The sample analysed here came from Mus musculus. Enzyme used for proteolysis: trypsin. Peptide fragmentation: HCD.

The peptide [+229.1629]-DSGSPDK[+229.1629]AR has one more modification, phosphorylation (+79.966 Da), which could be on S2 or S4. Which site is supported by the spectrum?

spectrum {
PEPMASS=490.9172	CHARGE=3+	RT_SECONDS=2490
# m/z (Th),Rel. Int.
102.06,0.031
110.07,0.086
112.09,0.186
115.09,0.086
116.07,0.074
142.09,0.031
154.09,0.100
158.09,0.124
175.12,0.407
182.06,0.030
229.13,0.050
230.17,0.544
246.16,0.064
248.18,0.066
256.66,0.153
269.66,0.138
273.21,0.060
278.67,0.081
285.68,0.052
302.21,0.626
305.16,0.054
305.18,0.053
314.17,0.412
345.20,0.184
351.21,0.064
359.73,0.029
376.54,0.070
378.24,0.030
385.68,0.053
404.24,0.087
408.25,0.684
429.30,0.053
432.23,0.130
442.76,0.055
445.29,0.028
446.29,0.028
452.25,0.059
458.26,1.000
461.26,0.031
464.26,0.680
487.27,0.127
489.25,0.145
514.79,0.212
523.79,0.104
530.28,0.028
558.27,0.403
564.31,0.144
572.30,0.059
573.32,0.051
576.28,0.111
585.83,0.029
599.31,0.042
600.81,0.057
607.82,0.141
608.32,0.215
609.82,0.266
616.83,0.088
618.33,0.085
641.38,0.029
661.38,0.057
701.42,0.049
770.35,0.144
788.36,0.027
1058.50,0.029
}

S4 bears the modification, and the peptide is [+229.1629]-DSGS[+79.9663]PDK[+229.1629]AR. Placement on S4 fits b2 at 432.23 and b3 at 489.25; placement on S2 does not.

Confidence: 0.99
What each peak is:
112.09,Imm-R-NH3
158.09,y1-NH3
175.12,y1
229.13,y2-NH3
230.17,intact tag
246.16,y2
302.21,y3++
345.20,b1
351.21,y4-NH3++
359.73,y4++
404.24,a2
408.25,y5++
429.30,K[+229.1629]A internal
432.23,b2
442.76,y6-H3PO4++
458.26,prec-H3PO4+++
461.26,a3
489.25,b3
514.79,y8-H3PO4++
558.27,b4-H3PO4
564.31,b7-H3PO4++
641.38,PDK[+229.1629]A internal
701.42,y4-NH3
770.35,b6-H3PO4